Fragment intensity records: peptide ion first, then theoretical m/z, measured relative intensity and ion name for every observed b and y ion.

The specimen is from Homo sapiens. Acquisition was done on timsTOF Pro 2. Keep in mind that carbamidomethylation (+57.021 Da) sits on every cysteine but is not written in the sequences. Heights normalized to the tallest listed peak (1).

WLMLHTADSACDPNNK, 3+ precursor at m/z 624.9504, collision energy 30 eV
mass=375.1987, height=0.768 = y3
mass=472.2514, height=0.251 = y4
mass=587.2784, height=0.312 = y5
mass=665.2780, height=0.414 = y12 2+
mass=747.3090, height=0.363 = y6
mass=787.3403, height=1.000 = y14 2+
mass=843.8823, height=0.614 = y15 2+
mass=853.4389, height=0.321 = b7
mass=1020.4051, height=0.498 = y9
mass=1091.4423, height=0.205 = y10

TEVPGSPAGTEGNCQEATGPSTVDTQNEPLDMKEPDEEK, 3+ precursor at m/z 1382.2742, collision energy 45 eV
mass=427.2187, height=0.510 = b4
mass=571.2722, height=0.814 = b6
mass=617.2777, height=0.397 = y5
mass=665.8134, height=0.609 = y11 2+
mass=746.3203, height=0.603 = y6
mass=1005.4557, height=0.464 = y8
mass=1008.9570, height=1.000 = y17 2+
mass=1083.4952, height=0.318 = b12
mass=1151.5232, height=0.417 = y20 2+
mass=1180.0339, height=0.543 = y21 2+

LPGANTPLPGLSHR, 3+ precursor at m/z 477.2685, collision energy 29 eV
mass=339.2027, height=0.165 = b4
mass=399.2099, height=0.281 = y3
mass=554.2933, height=0.319 = b6
mass=569.3154, height=0.197 = y5
mass=651.3461, height=0.167 = b7
mass=658.8571, height=0.163 = y13 2+
mass=666.3682, height=1.000 = y6
mass=779.4523, height=0.090 = y7

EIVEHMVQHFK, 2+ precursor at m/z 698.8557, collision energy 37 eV
mass=294.1812, height=1.000 = y2
mass=431.2401, height=0.061 = y3
mass=559.2987, height=0.732 = y4
mass=608.3038, height=0.701 = b5
mass=658.3671, height=0.524 = y5
mass=739.3444, height=0.555 = b6
mass=789.4076, height=0.518 = y6
mass=926.4665, height=0.476 = y7
mass=966.4713, height=0.421 = b8
mass=1055.5092, height=0.061 = y8
mass=1154.5775, height=0.256 = y9

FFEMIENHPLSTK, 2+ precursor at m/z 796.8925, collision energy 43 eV
mass=295.1441, height=0.380 = b2
mass=335.1925, height=0.621 = y3
mass=424.1867, height=0.593 = b3
mass=448.2766, height=0.322 = y4
mass=545.3293, height=1.000 = y5
mass=555.2272, height=0.509 = b4
mass=668.3112, height=0.250 = b5
mass=682.3882, height=0.702 = y6
mass=796.4312, height=0.407 = y7
mass=797.3538, height=0.241 = b6
mass=925.4738, height=0.295 = y8
mass=1038.5579, height=0.479 = y9
mass=1048.4557, height=0.160 = b8
mass=1169.5983, height=0.139 = y10
mass=1258.5925, height=0.250 = b10
mass=1298.6409, height=0.169 = y11

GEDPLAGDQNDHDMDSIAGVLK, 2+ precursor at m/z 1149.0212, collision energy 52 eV
mass=399.1510, height=1.000 = b4
mass=416.2867, height=0.719 = y4
mass=487.3239, height=0.735 = y5
mass=583.2722, height=0.785 = b6
mass=640.2937, height=0.372 = b7
mass=687.4399, height=0.744 = y7
mass=755.3206, height=0.562 = b8
mass=1112.4491, height=0.306 = b11
mass=1185.5933, height=0.628 = y11

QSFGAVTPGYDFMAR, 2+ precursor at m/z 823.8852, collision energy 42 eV
mass=363.1663, height=0.363 = b3
mass=377.1966, height=0.535 = y3
mass=420.1878, height=0.418 = b4
mass=491.2249, height=0.781 = b5
mass=524.2650, height=0.410 = y4
mass=590.2933, height=0.406 = b6
mass=639.2919, height=0.559 = y5
mass=788.3937, height=0.266 = b8
mass=802.3552, height=0.281 = y6
mass=859.3767, height=0.180 = y7
mass=956.4294, height=1.000 = y8
mass=1057.4772, height=0.422 = y9
mass=1156.5455, height=0.418 = y10
mass=1227.5826, height=0.270 = y11
mass=1284.6041, height=0.352 = y12

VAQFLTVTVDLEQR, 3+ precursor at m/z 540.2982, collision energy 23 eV
mass=273.1557, height=0.258 = y4 2+
mass=380.2034, height=0.261 = y6 2+
mass=430.7273, height=0.190 = y7 2+
mass=432.2201, height=0.186 = y3
mass=480.2614, height=0.316 = y8 2+
mass=545.3042, height=0.340 = y4
mass=660.3311, height=1.000 = y5
mass=724.8908, height=0.256 = y12 2+
mass=759.3995, height=0.949 = y6
mass=759.4399, height=0.041 = b7
mass=760.4094, height=0.229 = y13 2+
mass=860.4472, height=0.133 = y7
mass=860.4876, height=0.173 = b8
mass=959.5156, height=0.144 = y8
mass=1074.5830, height=0.111 = b10

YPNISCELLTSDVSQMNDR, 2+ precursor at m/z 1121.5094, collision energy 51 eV
mass=261.1234, height=0.805 = b2
mass=488.2504, height=0.517 = b4
mass=535.2293, height=0.758 = y4
mass=575.2824, height=1.000 = b5
mass=663.2879, height=0.584 = y5
mass=735.3130, height=0.577 = b6
mass=750.3199, height=0.645 = y6
mass=849.3883, height=0.557 = y7
mass=977.4397, height=0.873 = b8
mass=1051.4473, height=0.409 = y9
mass=1152.4950, height=0.778 = y10
mass=1265.5791, height=0.651 = y11

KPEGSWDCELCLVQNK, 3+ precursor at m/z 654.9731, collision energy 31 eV
mass=250.1292, height=0.037 = b5 2+
mass=381.2024, height=0.637 = y6 2+
mass=389.2143, height=0.310 = y3
mass=437.7444, height=0.555 = y7 2+
mass=480.6976, height=0.759 = b8 2+
mass=488.2827, height=0.375 = y4
mass=499.2511, height=0.335 = b5
mass=545.2189, height=1.000 = b9 2+
mass=601.3668, height=0.273 = y5
mass=601.7610, height=0.428 = b10 2+
mass=681.7763, height=0.408 = b11 2+
mass=685.3304, height=0.392 = b6
mass=761.3975, height=0.616 = y6
mass=800.3574, height=0.196 = b7
mass=869.3822, height=0.335 = y14 2+
mass=874.4815, height=0.273 = y7
mass=960.3880, height=0.241 = b8
mass=1003.5241, height=0.384 = y8
mass=1089.4305, height=0.261 = b9
mass=1475.6294, height=0.127 = b12

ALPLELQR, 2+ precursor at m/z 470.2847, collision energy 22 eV
mass=303.1775, height=0.304 = y2
mass=395.2653, height=0.429 = b4
mass=416.2616, height=0.324 = y3
mass=524.3079, height=0.319 = b5
mass=545.3042, height=1.000 = y4
mass=637.3920, height=0.127 = b6
mass=765.4505, height=0.389 = b7

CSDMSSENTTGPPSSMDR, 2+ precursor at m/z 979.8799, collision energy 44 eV
mass=363.0969, height=0.341 = b3
mass=421.1864, height=0.497 = y3
mass=494.1374, height=0.613 = b4
mass=789.3560, height=0.937 = y7
mass=797.2440, height=0.763 = b7
mass=846.3774, height=1.000 = y8
mass=911.2870, height=0.347 = b8
mass=1012.3347, height=0.237 = b9
mass=1162.5157, height=0.289 = y11
mass=1170.4038, height=0.509 = b11
mass=1465.6223, height=0.515 = y14

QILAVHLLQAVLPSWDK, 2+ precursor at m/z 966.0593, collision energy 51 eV
mass=426.2711, height=1.000 = b4
mass=525.3395, height=0.502 = b5
mass=632.3038, height=0.583 = y5
mass=662.3984, height=0.977 = b6
mass=745.3879, height=0.305 = y6
mass=775.4825, height=0.459 = b7
mass=1043.5520, height=0.243 = y9
mass=1156.6361, height=0.344 = y10
mass=1186.7307, height=0.386 = b11
mass=1406.7791, height=0.456 = y12